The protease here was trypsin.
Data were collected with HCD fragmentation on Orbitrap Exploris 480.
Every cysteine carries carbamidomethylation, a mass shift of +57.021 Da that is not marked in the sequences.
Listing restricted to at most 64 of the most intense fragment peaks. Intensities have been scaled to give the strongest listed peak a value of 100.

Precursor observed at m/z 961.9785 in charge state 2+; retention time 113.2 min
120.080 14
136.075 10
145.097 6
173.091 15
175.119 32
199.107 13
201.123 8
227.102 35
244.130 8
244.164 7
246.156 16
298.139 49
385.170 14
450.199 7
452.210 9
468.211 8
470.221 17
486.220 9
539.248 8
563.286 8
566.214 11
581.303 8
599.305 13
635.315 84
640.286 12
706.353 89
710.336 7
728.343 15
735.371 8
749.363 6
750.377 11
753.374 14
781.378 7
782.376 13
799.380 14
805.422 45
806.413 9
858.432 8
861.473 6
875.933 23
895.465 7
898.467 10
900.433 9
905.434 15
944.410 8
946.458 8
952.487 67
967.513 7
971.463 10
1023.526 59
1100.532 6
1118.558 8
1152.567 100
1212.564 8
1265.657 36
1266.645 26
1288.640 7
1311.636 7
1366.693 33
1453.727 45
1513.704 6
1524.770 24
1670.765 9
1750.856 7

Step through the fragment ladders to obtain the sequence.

Neutral mass 1921.942 Da (precursor m/z 961.9785, 2+).

y ions: C-terminus first, starting mass water plus a proton (19.018):
y1 175.119: +156.101 = R
y2 246.156: +71.037 = A
y ion 635.315: +389.159 = an open gap
y ion 706.353: +71.038 = A
y ion 805.422: +99.069 = V
y ion 952.487: +147.065 = F
y ion 1023.526: +71.039 = A
y ion 1152.567: +129.041 = E
y ion 1265.657: +113.090 = L/I
y ion 1366.693: +101.036 = T
y ion 1453.727: +87.034 = S
y ion 1524.770: +71.043 = A
y ion 1750.856: +226.086 = a mass that would fit E + P
Step from the final y ion to the whole peptide (MH+): 172.09 = a mass that would fit A + T

Series: b; read from: N-terminus; start: a proton (1.007):
b2 173.091: +172.084 = a mass that would fit A + T
b ion 470.221: +297.130 = an open gap
b ion 900.433: +430.212 = an open gap
b ion 971.463: +71.030 = A
b ion 1288.640: +317.177 = an open gap

So far the sequence reads [172.084 Da][226.086 Da]ASTLEAFVA[389.159 Da]AR, with masses in place of the unread parts. L stands for leucine or isoleucine, which have the same mass.

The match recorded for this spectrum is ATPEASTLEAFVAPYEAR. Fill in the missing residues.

172.084: AT, 172.085 by calculation
226.086: PE, 226.095 by calculation
389.159: PYE, 389.159 by calculation
Peptide mass: 1921.942 Da (calculated).

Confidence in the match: 99%
Ions assigned:
y1: 175.119
y2: 246.156
y5: 635.315
y6: 706.353
y7: 805.422
y8: 952.487
y9: 1023.526
y10: 1152.567
y11: 1265.657
y12: 1366.693
y13: 1453.727
y14: 1524.770
y16: 1750.856
y16²⁺: 875.933
b2: 173.091
b5: 470.221
b9: 900.433
b10: 971.463
b13: 1288.640
b5-H2O: 452.210
b6-H2O: 539.248
b7-H2O: 640.286
b8-H2O: 753.374
b11-H2O: 1100.532
a2: 145.097
internal TP: 199.107
internal PE: 227.102
internal PEA: 298.139
internal PEAS: 385.170
internal PEAST: 486.220
internal PEASTL: 599.305
imm F: 120.080
imm Y: 136.075